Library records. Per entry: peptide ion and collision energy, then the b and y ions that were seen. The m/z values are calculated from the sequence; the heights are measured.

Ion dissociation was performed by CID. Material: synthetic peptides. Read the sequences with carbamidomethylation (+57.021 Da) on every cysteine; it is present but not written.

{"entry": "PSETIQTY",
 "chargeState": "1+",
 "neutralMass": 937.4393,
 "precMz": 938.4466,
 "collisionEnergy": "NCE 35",
 "data": {"314.135": [21, "b3"], "411.187": [14, "y3"], "415.182": [44, "b4"], "524.271": [4, "y4"], "528.266": [75, "b5"], "625.319": [5, "y5"], "656.325": [100, "b6"], "754.362": [4, "y6"], "757.373": [79, "b7"], "841.394": [1, "y7"]}}

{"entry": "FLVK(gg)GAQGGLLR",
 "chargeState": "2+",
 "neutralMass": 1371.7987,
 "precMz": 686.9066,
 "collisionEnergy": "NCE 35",
 "data": {"261.160": [8, "b2"], "288.203": [3, "y2"], "357.716": [1, "y7^2"], "360.228": [2, "b3"], "401.287": [2, "y3"], "458.309": [3, "y4"], "507.296": [21, "y9^2"], "515.330": [10, "y5"], "556.830": [100, "y10^2"], "599.851": [2, "b11^2"], "602.366": [23, "b4"], "613.372": [5, "y11^2"], "643.389": [8, "y6"], "659.388": [26, "b5"], "714.426": [7, "y7"], "730.425": [4, "b6"], "771.447": [41, "y8"], "858.483": [5, "b7"], "915.505": [2, "b8"], "972.526": [1, "b9"], "1013.585": [13, "y9"], "1085.610": [2, "b10"], "1112.653": [9, "y10"], "1198.694": [4, "b11"], "1225.738": [1, "y11"]}}

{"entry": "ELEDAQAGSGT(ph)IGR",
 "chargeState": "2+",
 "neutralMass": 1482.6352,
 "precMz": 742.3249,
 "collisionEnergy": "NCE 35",
 "data": {"232.140": [17, "y2"], "243.134": [4, "b2"], "345.224": [15, "y3"], "364.160": [2, "y7^2"], "372.177": [8, "b3"], "399.679": [3, "y8^2"], "463.708": [5, "y9^2"], "487.203": [3, "b4"], "499.227": [15, "y10^2"], "526.238": [12, "y4"], "556.740": [10, "y11^2"], "558.241": [25, "b5"], "583.260": [33, "y5"], "621.262": [35, "y12^2"], "670.292": [29, "y6"], "677.804": [5, "y13^2"], "686.299": [42, "b6"], "727.313": [100, "y7"], "757.336": [19, "b7"], "798.351": [93, "y8"], "814.358": [9, "b8"], "901.390": [15, "b9"], "926.409": [17, "y9"], "958.411": [4, "b10"], "997.446": [15, "y10"], "1112.473": [15, "y11"], "1139.425": [2, "b11"], "1241.516": [4, "y12"], "1252.509": [5, "b12"]}}

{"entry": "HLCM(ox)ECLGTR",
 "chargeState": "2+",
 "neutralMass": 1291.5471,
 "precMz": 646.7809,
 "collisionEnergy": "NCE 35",
 "data": {"251.150": [52, "b2"], "276.167": [2, "y2"], "333.188": [8, "y3"], "411.181": [4, "b3"], "446.272": [6, "y4"], "521.709": [7, "y8^2"], "558.216": [3, "b4"], "559.725": [1, "b9^2"], "578.251": [18, "y9^2"], "606.303": [39, "y5"], "687.259": [8, "b5"], "735.345": [10, "y6"], "847.290": [3, "b6"], "882.381": [19, "y7"], "960.374": [8, "b7"], "1017.395": [2, "b8"], "1042.411": [100, "y8"], "1118.443": [3, "b9"], "1155.495": [21, "y9"]}}

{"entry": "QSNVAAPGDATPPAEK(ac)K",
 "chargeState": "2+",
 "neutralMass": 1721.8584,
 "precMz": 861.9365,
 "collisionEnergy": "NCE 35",
 "data": {"317.218": [2, "y2"], "429.209": [3, "b4"], "442.248": [3, "y8^2"], "446.261": [1, "y3"], "500.246": [3, "b5"], "571.283": [14, "b6"], "576.798": [4, "y11^2"], "612.317": [2, "y12^2"], "614.351": [1, "y5"], "711.404": [41, "y6"], "754.391": [2, "y15^2"], "797.907": [1, "y16^2"], "812.451": [6, "y7"], "840.385": [3, "b9"], "883.488": [6, "y8"], "911.422": [2, "b10"], "998.515": [2, "y9"], "1012.469": [16, "b11"], "1055.537": [1, "y10"], "1152.589": [100, "y11"], "1223.627": [20, "y12"], "1277.612": [1, "b14"], "1294.664": [13, "y13"], "1393.732": [1, "y14"], "1406.655": [1, "b15"]}}

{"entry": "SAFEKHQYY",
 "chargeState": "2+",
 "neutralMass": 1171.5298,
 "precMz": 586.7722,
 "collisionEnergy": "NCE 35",
 "data": {"182.081": [5, "y1"], "306.145": [7, "b3"], "345.145": [26, "y2"], "369.682": [2, "y5^2"], "414.704": [23, "b7^2"], "434.203": [1, "y6^2"], "435.187": [8, "b4"], "473.203": [11, "y3"], "496.235": [100, "b8^2"], "507.738": [90, "y7^2"], "543.256": [8, "y8^2"], "563.282": [11, "b5"], "610.262": [11, "y4"], "700.341": [3, "b6"], "738.357": [20, "y5"], "828.400": [38, "b7"], "867.400": [15, "y6"], "991.463": [4, "b8"], "1014.468": [12, "y7"]}}

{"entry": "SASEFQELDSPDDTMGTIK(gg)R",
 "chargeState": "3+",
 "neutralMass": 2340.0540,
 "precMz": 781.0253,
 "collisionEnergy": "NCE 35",
 "data": {"246.108": [2, "b3"], "344.709": [2, "y5^2"], "375.151": [6, "b4"], "410.229": [3, "y6^2"], "417.257": [13, "y2"], "460.753": [3, "y7^2"], "518.266": [4, "y8^2"], "522.219": [8, "b5"], "530.341": [12, "y3"], "575.780": [2, "y9^2"], "624.306": [54, "y10^2"], "631.389": [13, "y4"], "650.278": [17, "b6"], "667.822": [58, "y11^2"], "688.410": [51, "y5"], "725.336": [50, "y12^2"], "819.451": [14, "y6"], "846.399": [37, "y14^2"], "892.405": [15, "b8"], "910.428": [54, "y15^2"], "920.498": [7, "y7"], "983.962": [100, "y16^2"], "1007.432": [16, "b9"], "1035.525": [4, "y8"], "1048.484": [16, "y17^2"], "1083.978": [10, "b19^2"], "1092.000": [93, "y18^2"], "1094.464": [8, "b10"], "1127.518": [2, "y19^2"], "1150.552": [1, "y9"], "1247.605": [5, "y10"], "1334.637": [4, "y11"], "1449.664": [1, "y12"], "1522.618": [1, "b14"]}}

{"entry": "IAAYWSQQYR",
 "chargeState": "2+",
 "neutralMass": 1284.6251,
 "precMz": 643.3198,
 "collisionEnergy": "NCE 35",
 "data": {"185.128": [4, "b2"], "256.166": [16, "b3"], "338.182": [18, "y2"], "419.229": [15, "b4"], "434.209": [7, "y6^2"], "466.241": [17, "y3"], "515.741": [8, "y7^2"], "551.259": [34, "y8^2"], "586.778": [8, "y9^2"], "594.299": [19, "y4"], "605.308": [32, "b5"], "681.331": [81, "y5"], "692.340": [5, "b6"], "820.399": [8, "b7"], "867.411": [100, "y6"], "948.457": [14, "b8"], "1030.474": [37, "y7"], "1101.511": [35, "y8"], "1111.521": [11, "b9"], "1172.548": [4, "y9"]}}

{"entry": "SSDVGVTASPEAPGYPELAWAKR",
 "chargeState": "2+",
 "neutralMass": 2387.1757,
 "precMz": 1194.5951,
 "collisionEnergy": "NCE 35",
 "data": {"374.251": [2, "y3"], "446.188": [1, "b5"], "545.257": [4, "b6"], "560.330": [4, "y4"], "631.367": [5, "y5"], "644.346": [2, "y11^2"], "646.304": [3, "b7"], "679.864": [2, "y12^2"], "717.341": [5, "b8"], "744.452": [8, "y6"], "792.912": [6, "y14^2"], "804.373": [9, "b9"], "836.428": [7, "y15^2"], "871.947": [4, "y16^2"], "873.494": [2, "y7"], "901.426": [2, "b10"], "922.471": [19, "y17^2"], "970.547": [52, "y8"], "972.005": [31, "y18^2"], "1000.515": [14, "y19^2"], "1030.469": [5, "b11"], "1050.050": [44, "y20^2"], "1101.506": [9, "b12"], "1107.563": [10, "y21^2"], "1133.610": [5, "y9"], "1151.079": [3, "y22^2"], "1287.684": [100, "y11"], "1358.722": [32, "y12"], "1418.643": [6, "b15"], "1487.764": [5, "y13"], "1584.817": [97, "y14"], "1644.739": [2, "b17"], "1671.849": [36, "y15"], "1742.886": [12, "y16"], "1757.823": [2, "b18"], "1828.860": [2, "b19"], "1843.934": [14, "y17"]}}

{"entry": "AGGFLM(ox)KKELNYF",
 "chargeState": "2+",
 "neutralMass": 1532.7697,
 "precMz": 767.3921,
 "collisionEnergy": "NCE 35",
 "data": {"329.150": [27, "y2"], "333.156": [18, "b4"], "443.193": [9, "y3"], "446.240": [18, "b5"], "544.776": [9, "y8^2"], "546.299": [36, "b10^2"], "593.275": [36, "b6"], "601.318": [36, "y9^2"], "603.321": [45, "b11^2"], "674.852": [36, "y10^2"], "685.319": [100, "y5"], "703.363": [55, "y11^2"], "721.370": [27, "b7"], "731.874": [55, "y12^2"], "813.414": [45, "y6"], "849.465": [27, "b8"], "941.509": [36, "y7"], "978.508": [36, "b9"], "1088.544": [27, "y8"], "1091.592": [45, "b10"], "1201.629": [9, "y9"], "1205.635": [18, "b11"]}}

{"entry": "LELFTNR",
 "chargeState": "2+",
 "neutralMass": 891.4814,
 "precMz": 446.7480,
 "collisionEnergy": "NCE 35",
 "data": {"175.119": [1, "y1"], "243.134": [52, "b2"], "289.162": [2, "y2"], "325.685": [4, "y5^2"], "356.218": [15, "b3"], "390.210": [16, "y3"], "503.286": [5, "b4"], "537.278": [34, "y4"], "650.362": [100, "y5"], "779.405": [4, "y6"]}}

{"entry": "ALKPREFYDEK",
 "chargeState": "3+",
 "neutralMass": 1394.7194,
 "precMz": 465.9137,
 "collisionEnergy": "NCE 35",
 "data": {"147.113": [1, "y1"], "157.115": [4, "b3^2"], "185.128": [3, "b2"], "276.155": [31, "y2"], "277.626": [4, "y4^2"], "421.748": [2, "b7^2"], "542.259": [42, "y8^2"], "560.793": [100, "b9^2"], "606.306": [24, "y9^2"], "625.314": [11, "b10^2"], "662.848": [2, "y10^2"]}}

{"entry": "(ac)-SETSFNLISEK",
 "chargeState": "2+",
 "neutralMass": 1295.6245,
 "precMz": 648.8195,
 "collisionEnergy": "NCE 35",
 "data": {"259.092": [4, "b2"], "276.155": [4, "y2"], "360.140": [13, "b3"], "363.187": [96, "y3"], "447.172": [10, "b4"], "476.271": [26, "y4"], "519.777": [7, "y9^2"], "584.298": [21, "y10^2"], "589.356": [13, "y5"], "594.241": [5, "b5"], "703.398": [33, "y6"], "708.284": [9, "b6"], "821.368": [40, "b7"], "850.467": [58, "y7"], "934.452": [100, "b8"], "937.499": [30, "y8"], "1021.484": [8, "b9"], "1038.547": [16, "y9"], "1150.526": [3, "b10"]}}